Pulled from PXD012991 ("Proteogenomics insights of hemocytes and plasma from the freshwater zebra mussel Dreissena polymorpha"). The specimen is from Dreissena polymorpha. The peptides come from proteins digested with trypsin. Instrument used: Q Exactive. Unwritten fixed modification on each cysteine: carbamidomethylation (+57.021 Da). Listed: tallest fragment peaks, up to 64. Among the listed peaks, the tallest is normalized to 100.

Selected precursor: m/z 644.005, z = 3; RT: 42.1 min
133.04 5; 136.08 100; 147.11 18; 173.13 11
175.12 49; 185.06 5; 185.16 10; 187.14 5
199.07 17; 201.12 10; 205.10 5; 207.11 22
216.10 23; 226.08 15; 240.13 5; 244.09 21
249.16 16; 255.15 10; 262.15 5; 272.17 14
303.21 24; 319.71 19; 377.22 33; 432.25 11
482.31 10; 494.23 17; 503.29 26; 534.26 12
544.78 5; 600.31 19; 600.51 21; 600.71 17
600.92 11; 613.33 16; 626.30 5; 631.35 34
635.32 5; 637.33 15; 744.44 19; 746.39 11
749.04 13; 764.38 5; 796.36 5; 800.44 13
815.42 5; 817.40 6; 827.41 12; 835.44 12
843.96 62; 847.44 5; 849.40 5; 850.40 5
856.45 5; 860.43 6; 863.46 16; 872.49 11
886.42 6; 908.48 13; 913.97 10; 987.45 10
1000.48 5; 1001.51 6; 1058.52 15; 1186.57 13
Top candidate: NESSLRELEQLQAEKR [secure]
Elemental formula: C79H136N26O30
Calculated mass: 1928.9916 Da
Source protein: Protein kinase domain-containing protein (DPMN_067471, A0A9D4BTK8)
Residues: 1218-1233
Species: Dreissena polymorpha
Peak labels:
m/z 175.12: y1
m/z 303.21: y2
m/z 503.29: y4
m/z 631.35: y5
m/z 744.44: y6
m/z 872.49: y7
m/z 800.44: y13^2
m/z 843.96: y14^2
m/z 908.48: y15^2
m/z 244.09: b2
m/z 1058.52: b9
m/z 1186.57: b10
m/z 613.33: y10-H2O^2
m/z 835.44: y14-NH3^2
m/z 226.08: b2-H2O
m/z 216.10: a2